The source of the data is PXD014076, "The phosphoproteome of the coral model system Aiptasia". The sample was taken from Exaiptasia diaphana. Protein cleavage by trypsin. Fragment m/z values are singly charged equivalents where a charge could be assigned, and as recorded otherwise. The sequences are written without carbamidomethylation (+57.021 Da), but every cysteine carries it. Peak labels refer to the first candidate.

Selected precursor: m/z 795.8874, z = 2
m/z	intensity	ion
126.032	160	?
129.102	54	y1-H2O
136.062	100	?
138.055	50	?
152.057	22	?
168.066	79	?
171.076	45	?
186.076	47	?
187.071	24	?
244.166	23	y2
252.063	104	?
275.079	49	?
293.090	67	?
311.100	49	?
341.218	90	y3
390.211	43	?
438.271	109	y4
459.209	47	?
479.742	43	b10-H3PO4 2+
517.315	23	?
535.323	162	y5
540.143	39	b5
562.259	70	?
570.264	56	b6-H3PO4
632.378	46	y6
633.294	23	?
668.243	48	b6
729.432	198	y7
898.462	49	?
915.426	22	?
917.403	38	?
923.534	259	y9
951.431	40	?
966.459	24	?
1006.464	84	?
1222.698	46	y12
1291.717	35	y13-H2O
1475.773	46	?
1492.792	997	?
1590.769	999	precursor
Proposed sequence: S[Phospho]NSGNKPPPPPPPPK [high, 85%] / SNS[Phospho]GNKPPPPPPPPK [very low, 10%]
PTMs: phosphorylation on S1
Bonds covered: 9 of 14
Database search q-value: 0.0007
Protein match: Uncharacterized protein (A0A913YEF8)
Location: 307-321
Organism: Exaiptasia diaphana
Measured neutral mass: 1589.760 Da
Stretches of unproven order: S1-S3, G4-N5, P14-K15